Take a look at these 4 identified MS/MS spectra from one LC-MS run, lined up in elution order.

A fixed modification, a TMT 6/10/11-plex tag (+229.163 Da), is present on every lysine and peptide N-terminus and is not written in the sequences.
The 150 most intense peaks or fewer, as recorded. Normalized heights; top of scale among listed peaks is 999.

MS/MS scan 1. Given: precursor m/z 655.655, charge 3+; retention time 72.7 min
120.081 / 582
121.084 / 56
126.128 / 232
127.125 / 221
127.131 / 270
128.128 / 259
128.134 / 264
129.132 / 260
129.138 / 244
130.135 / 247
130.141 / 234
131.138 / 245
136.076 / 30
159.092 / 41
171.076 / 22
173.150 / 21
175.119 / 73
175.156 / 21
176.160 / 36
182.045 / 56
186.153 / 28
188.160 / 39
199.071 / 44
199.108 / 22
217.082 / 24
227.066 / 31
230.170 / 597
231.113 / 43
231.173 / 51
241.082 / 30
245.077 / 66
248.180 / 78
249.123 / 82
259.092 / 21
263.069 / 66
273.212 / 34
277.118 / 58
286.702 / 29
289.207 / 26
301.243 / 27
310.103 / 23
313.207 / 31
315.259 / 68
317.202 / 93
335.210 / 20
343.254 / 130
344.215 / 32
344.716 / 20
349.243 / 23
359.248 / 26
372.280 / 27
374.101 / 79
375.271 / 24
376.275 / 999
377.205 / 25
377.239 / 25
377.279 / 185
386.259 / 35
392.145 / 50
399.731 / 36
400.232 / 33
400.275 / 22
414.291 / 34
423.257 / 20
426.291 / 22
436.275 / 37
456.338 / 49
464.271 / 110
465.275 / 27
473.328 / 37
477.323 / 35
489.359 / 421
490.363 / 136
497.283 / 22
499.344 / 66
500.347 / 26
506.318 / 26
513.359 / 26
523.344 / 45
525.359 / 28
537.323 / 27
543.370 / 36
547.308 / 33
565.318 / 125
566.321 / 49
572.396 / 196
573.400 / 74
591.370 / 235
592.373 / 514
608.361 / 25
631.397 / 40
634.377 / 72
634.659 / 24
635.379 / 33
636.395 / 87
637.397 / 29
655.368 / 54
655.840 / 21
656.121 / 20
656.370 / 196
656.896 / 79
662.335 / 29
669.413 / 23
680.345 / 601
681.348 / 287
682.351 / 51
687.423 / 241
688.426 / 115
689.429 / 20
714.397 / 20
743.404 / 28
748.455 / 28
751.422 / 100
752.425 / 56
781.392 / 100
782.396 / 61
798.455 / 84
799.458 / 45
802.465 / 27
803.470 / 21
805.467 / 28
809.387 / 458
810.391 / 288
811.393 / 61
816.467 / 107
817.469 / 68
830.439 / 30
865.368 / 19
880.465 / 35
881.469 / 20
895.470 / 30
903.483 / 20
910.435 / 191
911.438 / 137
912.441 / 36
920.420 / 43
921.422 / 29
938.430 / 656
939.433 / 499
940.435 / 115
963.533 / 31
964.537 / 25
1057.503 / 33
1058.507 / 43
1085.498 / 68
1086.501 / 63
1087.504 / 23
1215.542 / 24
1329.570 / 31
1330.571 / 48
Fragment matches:
120.081 imm(F)
121.084 imm(F) iso1
126.128 tag reporter
127.125 tag reporter
127.131 tag reporter
128.128 tag reporter
128.134 tag reporter
129.132 tag reporter
129.138 tag reporter
130.135 tag reporter
130.141 tag reporter
131.138 tag reporter
199.071 TD-H2O internal
217.082 TD internal
227.066 DE-H2O internal
230.170 cleaved tag
231.113 FT-H2O internal
231.173 cleaved tag iso1
241.082 EE-H2O internal
245.077 DE internal
249.123 FT internal
259.092 EE internal
263.069 DM(ox) internal
277.118 EF internal
289.207 a1+
317.202 b1+
359.248 y1-NH3+
376.275 y1+
377.279 y1+ iso1
392.145 FED internal
436.275 a2+
464.271 b2+
465.275 b2+ iso1
489.359 y2+
490.363 y2+ iso1
537.323 a3+
547.308 b3-H2O+
565.318 b3+
566.321 b3+ iso1
572.396 y3-CH4SO+
573.400 y3-CH4SO+ iso1
636.395 y3+
637.397 y3+ iso1
662.335 b4-H2O+
680.345 b4+
681.348 b4+ iso1
682.351 b4+ iso2
687.423 y4-CH4SO+
688.426 y4-CH4SO+ iso1
689.429 y4-CH4SO+ iso2
751.422 y4+
752.425 y4+ iso1
781.392 a5+
782.396 a5+ iso1
809.387 b5+
810.391 b5+ iso1
811.393 b5+ iso2
816.467 y5-CH4SO+
817.469 y5-CH4SO+ iso1
880.465 y5+
881.469 y5+ iso1
910.435 a6+
911.438 a6+ iso1
912.441 a6+ iso2
920.420 b6-H2O+
921.422 b6-H2O+ iso1
938.430 b6+
939.433 b6+ iso1
940.435 b6+ iso2
963.533 y6-CH4SO+
964.537 y6-CH4SO+ iso1
1057.503 a7+
1058.507 a7+ iso1
1085.498 b7+
1086.501 b7+ iso1
1087.504 b7+ iso2
1329.570 b9+
1330.571 b9+ iso1
Proposed peptide: SFTDEEFEDM(ox)IK (near certain, 99%)

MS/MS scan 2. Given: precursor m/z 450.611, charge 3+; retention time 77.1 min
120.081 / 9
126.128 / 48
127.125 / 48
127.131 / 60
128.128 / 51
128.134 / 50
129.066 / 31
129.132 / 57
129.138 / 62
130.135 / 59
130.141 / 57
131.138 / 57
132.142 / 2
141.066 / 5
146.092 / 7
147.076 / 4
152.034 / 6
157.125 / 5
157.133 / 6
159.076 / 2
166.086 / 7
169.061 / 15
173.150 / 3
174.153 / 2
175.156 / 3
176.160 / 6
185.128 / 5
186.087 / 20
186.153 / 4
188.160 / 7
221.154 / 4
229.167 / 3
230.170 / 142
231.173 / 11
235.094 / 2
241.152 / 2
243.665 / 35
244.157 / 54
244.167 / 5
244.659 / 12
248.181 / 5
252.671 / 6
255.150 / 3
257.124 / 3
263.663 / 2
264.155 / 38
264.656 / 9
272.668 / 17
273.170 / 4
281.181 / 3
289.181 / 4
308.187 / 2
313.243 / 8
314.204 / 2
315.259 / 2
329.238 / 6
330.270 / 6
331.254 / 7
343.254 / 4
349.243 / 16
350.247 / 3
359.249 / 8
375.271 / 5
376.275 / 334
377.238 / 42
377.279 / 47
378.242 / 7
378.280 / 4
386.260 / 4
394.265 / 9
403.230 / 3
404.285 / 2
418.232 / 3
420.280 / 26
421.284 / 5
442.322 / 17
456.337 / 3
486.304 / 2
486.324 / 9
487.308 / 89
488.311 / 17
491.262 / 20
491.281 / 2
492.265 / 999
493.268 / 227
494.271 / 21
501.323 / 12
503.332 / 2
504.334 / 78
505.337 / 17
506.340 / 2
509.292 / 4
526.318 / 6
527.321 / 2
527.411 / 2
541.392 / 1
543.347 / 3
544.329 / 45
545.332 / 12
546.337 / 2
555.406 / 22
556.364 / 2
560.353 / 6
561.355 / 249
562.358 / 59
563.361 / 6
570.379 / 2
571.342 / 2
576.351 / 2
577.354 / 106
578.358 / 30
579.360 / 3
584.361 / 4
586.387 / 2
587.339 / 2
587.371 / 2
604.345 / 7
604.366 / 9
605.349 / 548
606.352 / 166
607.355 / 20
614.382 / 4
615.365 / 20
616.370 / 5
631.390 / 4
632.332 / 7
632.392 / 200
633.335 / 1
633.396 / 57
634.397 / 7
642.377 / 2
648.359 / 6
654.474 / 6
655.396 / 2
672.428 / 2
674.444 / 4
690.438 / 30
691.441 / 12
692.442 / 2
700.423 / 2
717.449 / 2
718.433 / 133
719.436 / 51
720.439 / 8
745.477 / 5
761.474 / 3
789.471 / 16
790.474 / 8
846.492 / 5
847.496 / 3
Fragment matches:
120.081 imm(F)
126.128 tag reporter
127.125 tag reporter
127.131 tag reporter
128.128 tag reporter
128.134 tag reporter
129.066 AG internal
129.132 tag reporter
129.138 tag reporter
130.135 tag reporter
130.141 tag reporter
131.138 tag reporter
132.142 tag reporter iso1
157.133 IA-CO internal
185.128 IA internal
186.087 GQ internal
230.170 cleaved tag
231.173 cleaved tag iso1
244.157 y2-NH3++
244.659 y2-NH3++ iso1
252.671 y2++
257.124 AGQ internal
272.668 y3-NH3++
273.170 y3-NH3++ iso1
281.181 y3++
308.187 y4-NH3++
349.243 a1+
350.247 a1+ iso1
359.249 y1-NH3+
376.275 y1+
377.238 b1+
377.279 y1+ iso1
378.242 b1+ iso1
378.280 y1+ iso2
486.324 y2-H2O+
487.308 y2-NH3+
488.311 y2-NH3+ iso1
492.265 b2+
493.268 b2+ iso1
494.271 b2+ iso2
504.334 y2+
505.337 y2+ iso1
506.340 y2+ iso2
543.347 y3-H2O+
544.329 y3-NH3+
545.332 y3-NH3+ iso1
546.337 y3-NH3+ iso2
561.355 y3+
562.358 y3+ iso1
563.361 y3+ iso2
577.354 a3+
578.358 a3+ iso1
579.360 a3+ iso2
587.339 b3-H2O+
605.349 b3+
606.352 b3+ iso1
607.355 b3+ iso2
614.382 y4-H2O+
615.365 y4-NH3+
616.370 y4-NH3+ iso1
632.392 y4+
633.396 y4+ iso1
634.397 y4+ iso2
690.438 a4+
691.441 a4+ iso1
692.442 a4+ iso2
700.423 b4-H2O+
718.433 b4+
719.436 b4+ iso1
720.439 b4+ iso2
745.477 y5+
761.474 a5+
789.471 b5+
790.474 b5+ iso1
846.492 b6+
847.496 b6+ iso1
Proposed peptide: FDIIAGQK (near certain, 99%)

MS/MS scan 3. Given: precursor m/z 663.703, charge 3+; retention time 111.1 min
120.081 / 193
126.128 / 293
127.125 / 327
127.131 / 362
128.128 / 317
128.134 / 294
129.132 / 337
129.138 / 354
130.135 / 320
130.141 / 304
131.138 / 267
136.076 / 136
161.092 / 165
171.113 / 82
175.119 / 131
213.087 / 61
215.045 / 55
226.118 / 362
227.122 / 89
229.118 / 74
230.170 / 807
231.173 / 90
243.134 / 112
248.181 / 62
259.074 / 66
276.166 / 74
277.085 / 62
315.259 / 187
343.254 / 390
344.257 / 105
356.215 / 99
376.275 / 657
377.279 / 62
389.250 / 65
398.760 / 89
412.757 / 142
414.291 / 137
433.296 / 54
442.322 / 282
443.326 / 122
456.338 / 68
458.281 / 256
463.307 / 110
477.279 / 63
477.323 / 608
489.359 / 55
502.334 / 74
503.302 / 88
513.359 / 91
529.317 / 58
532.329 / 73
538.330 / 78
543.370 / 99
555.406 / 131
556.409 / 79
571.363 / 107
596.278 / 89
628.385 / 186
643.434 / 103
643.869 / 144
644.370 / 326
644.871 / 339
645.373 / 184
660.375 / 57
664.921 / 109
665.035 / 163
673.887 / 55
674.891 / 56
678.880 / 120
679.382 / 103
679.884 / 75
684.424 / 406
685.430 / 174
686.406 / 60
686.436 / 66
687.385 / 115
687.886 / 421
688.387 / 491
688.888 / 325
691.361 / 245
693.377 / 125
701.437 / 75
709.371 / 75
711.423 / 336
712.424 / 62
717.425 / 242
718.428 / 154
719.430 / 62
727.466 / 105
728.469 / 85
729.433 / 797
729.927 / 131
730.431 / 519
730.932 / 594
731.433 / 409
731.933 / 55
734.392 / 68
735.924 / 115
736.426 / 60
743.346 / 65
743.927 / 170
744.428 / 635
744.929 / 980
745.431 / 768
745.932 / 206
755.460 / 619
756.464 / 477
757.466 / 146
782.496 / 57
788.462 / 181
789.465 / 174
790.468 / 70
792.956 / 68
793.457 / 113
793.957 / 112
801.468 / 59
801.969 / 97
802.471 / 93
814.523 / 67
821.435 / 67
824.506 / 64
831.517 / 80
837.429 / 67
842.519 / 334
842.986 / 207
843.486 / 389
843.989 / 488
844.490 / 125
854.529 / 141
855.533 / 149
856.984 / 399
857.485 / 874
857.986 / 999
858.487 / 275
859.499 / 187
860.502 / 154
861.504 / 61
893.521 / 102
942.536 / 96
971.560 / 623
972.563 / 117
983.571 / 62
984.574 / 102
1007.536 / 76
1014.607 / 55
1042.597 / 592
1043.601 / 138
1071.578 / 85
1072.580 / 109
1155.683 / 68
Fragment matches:
126.128 tag reporter
127.125 tag reporter
127.131 tag reporter
128.128 tag reporter
128.134 tag reporter
129.132 tag reporter
129.138 tag reporter
130.135 tag reporter
130.141 tag reporter
131.138 tag reporter
175.119 y1+
230.170 cleaved tag
231.173 cleaved tag iso1
276.166 y2+
315.259 a1+
343.254 b1+
344.257 b1+ iso1
389.250 y3+
442.322 b2+
443.326 b2+ iso1
502.334 y4+
513.359 b3+
684.424 b6+
685.430 b6+ iso1
686.436 b6+ iso2
717.425 y6+
718.428 y6+ iso1
719.430 y6+ iso2
727.466 a7+
728.469 a7+ iso1
755.460 b7+
756.464 b7+ iso1
757.466 b7+ iso2
788.462 y7+
789.465 y7+ iso1
790.468 y7+ iso2
854.529 b8+
855.533 b8+ iso1
942.536 y9-CH4SO+
983.571 b9+
1071.578 y10-CH4SO+
1072.580 y10-CH4SO+ iso1
Proposed peptide: LVAGGGAVEM(ox)AASQLLTR (very likely, 90%)

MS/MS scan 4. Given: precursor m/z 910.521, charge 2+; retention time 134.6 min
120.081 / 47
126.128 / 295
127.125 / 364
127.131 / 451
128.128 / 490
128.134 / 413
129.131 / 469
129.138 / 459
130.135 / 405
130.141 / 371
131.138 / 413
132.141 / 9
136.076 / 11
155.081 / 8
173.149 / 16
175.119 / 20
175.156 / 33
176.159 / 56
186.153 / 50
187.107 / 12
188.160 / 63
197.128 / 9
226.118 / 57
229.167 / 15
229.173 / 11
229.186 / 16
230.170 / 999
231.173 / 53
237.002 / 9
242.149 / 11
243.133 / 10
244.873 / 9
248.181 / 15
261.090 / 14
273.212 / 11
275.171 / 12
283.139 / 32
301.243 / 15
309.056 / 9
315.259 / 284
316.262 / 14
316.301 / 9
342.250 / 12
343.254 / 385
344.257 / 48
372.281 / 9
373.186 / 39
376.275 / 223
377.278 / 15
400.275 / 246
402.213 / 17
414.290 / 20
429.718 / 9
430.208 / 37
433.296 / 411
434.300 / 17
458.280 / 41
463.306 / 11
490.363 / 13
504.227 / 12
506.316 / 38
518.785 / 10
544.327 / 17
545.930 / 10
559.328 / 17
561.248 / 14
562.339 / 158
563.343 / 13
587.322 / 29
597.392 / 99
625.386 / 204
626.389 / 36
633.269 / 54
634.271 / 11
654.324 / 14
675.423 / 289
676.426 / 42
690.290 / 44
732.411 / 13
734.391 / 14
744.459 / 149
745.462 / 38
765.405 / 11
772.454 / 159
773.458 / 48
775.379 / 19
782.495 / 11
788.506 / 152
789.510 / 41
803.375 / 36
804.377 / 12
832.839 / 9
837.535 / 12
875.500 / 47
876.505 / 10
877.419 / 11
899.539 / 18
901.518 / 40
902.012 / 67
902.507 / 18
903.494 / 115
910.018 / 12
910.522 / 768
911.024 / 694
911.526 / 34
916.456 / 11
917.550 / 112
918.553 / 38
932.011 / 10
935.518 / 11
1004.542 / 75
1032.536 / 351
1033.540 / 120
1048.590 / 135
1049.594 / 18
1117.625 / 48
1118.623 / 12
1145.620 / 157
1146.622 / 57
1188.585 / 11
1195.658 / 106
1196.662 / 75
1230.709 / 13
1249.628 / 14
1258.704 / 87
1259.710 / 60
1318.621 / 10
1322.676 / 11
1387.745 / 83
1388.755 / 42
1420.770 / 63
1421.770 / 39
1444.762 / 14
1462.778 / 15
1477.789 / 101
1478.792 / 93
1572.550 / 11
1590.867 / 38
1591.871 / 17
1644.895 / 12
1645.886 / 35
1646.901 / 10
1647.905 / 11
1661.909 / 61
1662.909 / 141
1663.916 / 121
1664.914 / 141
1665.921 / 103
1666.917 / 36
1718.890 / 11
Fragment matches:
120.081 imm(F)
126.128 tag reporter
127.125 tag reporter
127.131 tag reporter
128.128 tag reporter
128.134 tag reporter
129.131 tag reporter
129.138 tag reporter
130.135 tag reporter
130.141 tag reporter
131.138 tag reporter
132.141 tag reporter iso1
155.081 GP internal
226.118 PQ internal
230.170 cleaved tag
231.173 cleaved tag iso1
243.133 EI internal
261.090 ME internal
283.139 GPQ internal
315.259 a1+
316.262 a1+ iso1
343.254 b1+
344.257 b1+ iso1
372.281 a2+
373.186 PQF internal
376.275 y1+
377.278 y1+ iso1
400.275 b2+
430.208 GPQF internal
433.296 y2+
434.300 y2+ iso1
504.227 PQFM internal
544.327 y3-H2O+
562.339 y3+
563.343 y3+ iso1
597.392 a4+
625.386 b4+
626.389 b4+ iso1
633.269 PQFME internal
634.271 PQFME internal iso1
675.423 y4+
676.426 y4+ iso1
744.459 a5+
745.462 a5+ iso1
772.454 b5+
773.458 b5+ iso1
788.506 y5+
789.510 y5+ iso1
875.500 a6+
876.505 a6+ iso1
899.539 y6-H2O+
901.518 prec-H2O++
902.012 prec-NH3++
902.507 prec-NH3++ iso1
903.494 b6+
910.522 prec++
911.024 prec++ iso1
911.526 prec++ iso2
917.550 y6+
918.553 y6+ iso1
1004.542 a7+
1032.536 b7+
1033.540 b7+ iso1
1048.590 y7+
1049.594 y7+ iso1
1117.625 a8+
1118.623 a8+ iso1
1145.620 b8+
1146.622 b8+ iso1
1195.658 y8+
1196.662 y8+ iso1
1230.709 a9+
1258.704 b9+
1259.710 b9+ iso1
1387.745 b10+
1388.755 b10+ iso1
1420.770 y10+
1421.770 y10+ iso1
1444.762 b11+
1477.789 y11+
1478.792 y11+ iso1
Proposed peptide: LGPQFMEILEGK (near certain, 99%)

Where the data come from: Sample: Drosophila melanogaster. The proteins were cleaved with trypsin. Measured on Orbitrap Fusion (HCD).